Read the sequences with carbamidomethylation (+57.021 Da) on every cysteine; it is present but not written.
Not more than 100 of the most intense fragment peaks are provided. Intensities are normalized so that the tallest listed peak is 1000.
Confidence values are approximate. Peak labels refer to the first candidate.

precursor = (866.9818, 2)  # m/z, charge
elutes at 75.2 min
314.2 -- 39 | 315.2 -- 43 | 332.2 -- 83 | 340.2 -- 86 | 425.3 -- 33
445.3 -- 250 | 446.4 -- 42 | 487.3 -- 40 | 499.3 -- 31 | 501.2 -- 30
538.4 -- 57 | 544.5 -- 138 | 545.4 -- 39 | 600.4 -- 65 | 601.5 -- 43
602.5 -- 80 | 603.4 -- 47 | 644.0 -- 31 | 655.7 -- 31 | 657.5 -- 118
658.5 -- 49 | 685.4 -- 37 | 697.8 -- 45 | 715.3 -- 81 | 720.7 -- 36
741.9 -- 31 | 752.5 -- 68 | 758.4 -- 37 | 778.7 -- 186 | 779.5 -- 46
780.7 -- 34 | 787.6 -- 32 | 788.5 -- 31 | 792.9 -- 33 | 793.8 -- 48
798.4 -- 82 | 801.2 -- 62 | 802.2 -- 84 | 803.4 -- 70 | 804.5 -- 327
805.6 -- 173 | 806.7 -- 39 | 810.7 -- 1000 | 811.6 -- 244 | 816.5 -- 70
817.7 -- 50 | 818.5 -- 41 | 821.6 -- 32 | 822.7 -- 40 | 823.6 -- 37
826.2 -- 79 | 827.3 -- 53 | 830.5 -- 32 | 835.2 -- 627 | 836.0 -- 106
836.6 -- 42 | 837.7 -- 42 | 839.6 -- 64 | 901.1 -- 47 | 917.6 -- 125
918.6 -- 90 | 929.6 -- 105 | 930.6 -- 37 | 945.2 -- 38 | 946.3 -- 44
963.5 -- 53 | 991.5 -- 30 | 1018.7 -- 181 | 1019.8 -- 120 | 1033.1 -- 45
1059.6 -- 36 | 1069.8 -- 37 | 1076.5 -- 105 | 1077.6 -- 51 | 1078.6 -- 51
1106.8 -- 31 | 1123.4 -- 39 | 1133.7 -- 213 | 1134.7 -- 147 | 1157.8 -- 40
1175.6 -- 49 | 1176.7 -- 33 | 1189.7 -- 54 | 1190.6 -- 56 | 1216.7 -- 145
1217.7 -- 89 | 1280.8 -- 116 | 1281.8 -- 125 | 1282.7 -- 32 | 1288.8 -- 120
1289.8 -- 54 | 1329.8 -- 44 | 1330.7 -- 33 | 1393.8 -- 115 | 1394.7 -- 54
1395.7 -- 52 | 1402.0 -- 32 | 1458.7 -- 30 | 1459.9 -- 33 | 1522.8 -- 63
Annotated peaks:
y3-H2O 314.2
y3-NH3 315.2
y3 332.2
b3 340.2
a4 425.3
y4 445.3
y4 isotope 446.4
y5 544.5
y5 isotope 545.4
b5 600.4
y6 657.5
y6 isotope 658.5
b6 715.3
b7-H2O 798.4
y7 804.5
y7 isotope 805.6
y14^2+ 810.7
b7 816.5
y8 917.6
y8 isotope 918.6
b8 929.6
b8 isotope 930.6
y9 1018.7
y9 isotope 1019.8
b9 1076.5
b9 isotope 1077.6
y10 1133.7
y10 isotope 1134.7
b10 1189.7
y11 1280.8
b11 1288.8
b11 isotope 1289.8
y12 1393.8
y12 isotope 1394.7
y13 1522.8
Peptide: IPELM[+15.9949]DTIFLVLQGK
Conf.: 99%
Formula: C80H133N17O23S
Intensity explained: 53%
Bonds covered: 12 of 14
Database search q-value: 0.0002
From protein: Fatty acid elongase 1 (ELO1, Q4DUK7)
Measured neutral mass: 1731.949 Da

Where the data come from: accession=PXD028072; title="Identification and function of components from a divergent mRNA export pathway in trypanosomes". Taxon: Trypanosoma cruzi Dm28c. Proteins were proteolysed with trypsin. Spectra from LTQ Orbitrap XL ETD. The fragment scans are low resolution (about ±0.5 m/z).